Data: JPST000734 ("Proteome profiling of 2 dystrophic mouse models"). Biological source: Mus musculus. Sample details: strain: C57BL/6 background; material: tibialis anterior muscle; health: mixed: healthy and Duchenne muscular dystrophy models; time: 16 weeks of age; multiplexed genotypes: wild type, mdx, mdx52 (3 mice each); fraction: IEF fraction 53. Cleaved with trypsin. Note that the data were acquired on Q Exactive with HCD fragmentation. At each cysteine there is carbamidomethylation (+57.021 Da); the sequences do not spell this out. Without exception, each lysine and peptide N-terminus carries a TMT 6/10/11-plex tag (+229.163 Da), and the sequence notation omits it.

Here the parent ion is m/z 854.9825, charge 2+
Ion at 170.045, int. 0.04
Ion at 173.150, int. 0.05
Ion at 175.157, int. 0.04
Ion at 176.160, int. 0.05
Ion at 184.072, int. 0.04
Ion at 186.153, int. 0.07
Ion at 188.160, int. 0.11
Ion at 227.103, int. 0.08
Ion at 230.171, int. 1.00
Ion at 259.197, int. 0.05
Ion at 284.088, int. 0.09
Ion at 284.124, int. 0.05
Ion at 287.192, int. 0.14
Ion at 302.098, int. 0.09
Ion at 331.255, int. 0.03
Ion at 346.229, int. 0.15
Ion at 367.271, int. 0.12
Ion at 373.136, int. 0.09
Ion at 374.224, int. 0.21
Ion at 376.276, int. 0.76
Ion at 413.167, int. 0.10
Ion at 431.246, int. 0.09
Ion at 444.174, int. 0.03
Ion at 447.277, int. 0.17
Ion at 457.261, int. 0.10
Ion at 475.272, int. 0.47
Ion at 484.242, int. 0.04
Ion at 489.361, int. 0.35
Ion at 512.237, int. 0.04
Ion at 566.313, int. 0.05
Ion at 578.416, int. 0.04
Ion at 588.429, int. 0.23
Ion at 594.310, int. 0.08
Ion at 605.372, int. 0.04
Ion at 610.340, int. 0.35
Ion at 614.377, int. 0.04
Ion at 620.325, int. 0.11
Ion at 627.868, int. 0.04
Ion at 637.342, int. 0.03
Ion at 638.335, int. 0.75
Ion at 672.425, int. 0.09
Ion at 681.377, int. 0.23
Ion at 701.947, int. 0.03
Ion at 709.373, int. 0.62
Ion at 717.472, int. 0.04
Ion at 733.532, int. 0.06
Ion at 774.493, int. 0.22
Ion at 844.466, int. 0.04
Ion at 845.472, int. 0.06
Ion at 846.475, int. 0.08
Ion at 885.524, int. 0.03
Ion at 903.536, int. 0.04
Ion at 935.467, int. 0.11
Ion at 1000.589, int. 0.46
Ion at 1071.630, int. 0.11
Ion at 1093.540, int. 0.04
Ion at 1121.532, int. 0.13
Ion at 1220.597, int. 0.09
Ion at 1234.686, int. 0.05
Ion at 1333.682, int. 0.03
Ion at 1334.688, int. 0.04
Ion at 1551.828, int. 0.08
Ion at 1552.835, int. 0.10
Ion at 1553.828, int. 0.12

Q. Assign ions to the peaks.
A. 376.276 is y1 +K; 489.361 is y2 +L; 588.429 is y3 +V; 717.472 is y4 +E; 774.493 is y5 +G; 903.536 is y6 +E; 1000.589 is y7 +P; 1071.630 is y8 +A; 1234.686 is y9 +Y; 287.192 is b1 +G; 374.224 is b2 +S; 475.272 is b3 +T; 638.335 is b4 +Y; 709.373 is b5 +A; 935.467 is b7 +PE; 1121.532 is b9 +GE; 1220.597 is b10 +V; 1333.682 is b11 +L; 885.524 is y6-H2O; 457.261 is b3-H2O; 620.325 is b4-H2O; 259.197 is a1; 346.229 is a2; 447.277 is a3; 610.340 is a4; 681.377 is a5; 1093.540 is a9; 846.475 is parent-NH3++; 227.103 is int. PE; 284.124 is int. PEG; 413.167 is int. PEGE; 512.237 is int. PEGEV; 230.171 is intact tag; 1334.688 is b11 isotope

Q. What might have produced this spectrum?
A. GSTYAPEGEVLK
Confidence: confident, 99%
Other possibilities: none found

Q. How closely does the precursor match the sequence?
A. Expected m/z 854.9797; deviation +3.2 ppm.

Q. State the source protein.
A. Sarcoplasmic/endoplasmic reticulum calcium ATPase 1 (Atp2a1, Q8R429), residues 386 to 397.

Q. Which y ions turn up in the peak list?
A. y1, y2, y3, y4, y5, y6, y7, y8 and y9.